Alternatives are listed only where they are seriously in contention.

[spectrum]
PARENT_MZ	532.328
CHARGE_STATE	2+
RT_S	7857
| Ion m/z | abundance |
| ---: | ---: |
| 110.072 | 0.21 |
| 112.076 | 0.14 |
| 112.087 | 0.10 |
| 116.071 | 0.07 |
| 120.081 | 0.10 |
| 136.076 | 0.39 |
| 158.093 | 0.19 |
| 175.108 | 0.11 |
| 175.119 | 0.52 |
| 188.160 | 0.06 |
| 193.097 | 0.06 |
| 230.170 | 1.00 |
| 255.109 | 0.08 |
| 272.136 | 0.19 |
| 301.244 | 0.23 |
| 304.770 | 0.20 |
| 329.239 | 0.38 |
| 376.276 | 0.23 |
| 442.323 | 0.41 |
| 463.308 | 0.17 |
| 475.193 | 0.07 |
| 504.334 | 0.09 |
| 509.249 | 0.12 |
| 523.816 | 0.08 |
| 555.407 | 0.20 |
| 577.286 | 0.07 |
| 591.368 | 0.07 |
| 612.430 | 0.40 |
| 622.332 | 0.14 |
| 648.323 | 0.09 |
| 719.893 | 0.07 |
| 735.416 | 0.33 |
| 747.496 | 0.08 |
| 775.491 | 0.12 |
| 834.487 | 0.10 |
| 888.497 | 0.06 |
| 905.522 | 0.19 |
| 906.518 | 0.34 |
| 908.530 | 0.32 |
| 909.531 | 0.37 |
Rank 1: (tmt)-VLIGYNR
ID confidence: 99%
Runners-up: none found
Modified residues: a TMT 6/10/11-plex tag on the N-terminus
Cleavages seen: 6 of 6
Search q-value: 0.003
Order taken from the database: none
Fragment assignments:
ion	m/z
y1 +R	175.119
y4 +GYN	509.249
y5 +I	622.332
y6 +L	735.416
b1 +(tmt)-V	329.239
b2 +L	442.323
b3 +I	555.407
b4 +G	612.430
b5 +Y	775.491
y1-NH3	158.093
y2-NH3	272.136
a1	301.244
a5	747.496
prec-NH3++	523.816
immonium R-NH3	112.087
immonium Y	136.076
cleaved tag	230.170

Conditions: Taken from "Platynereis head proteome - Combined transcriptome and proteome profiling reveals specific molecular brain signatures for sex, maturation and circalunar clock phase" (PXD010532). Species: Platynereis dumerilii. Pools of 6 heads; protein recovered from RNA-column flow-through, acetone precipitation, FASP trypsin digestion, TMT sixplex labelling, multiplexed; nano-RSLC C18 4 h gradient on Q Exactive Orbitrap, data-dependent acquisition. Sample details: material: head; time: immature; mixed in run: new moon and free-running full moon, immature heads. The proteins were cleaved with trypsin. MS/MS on Q Exactive, fragmentation by HCD.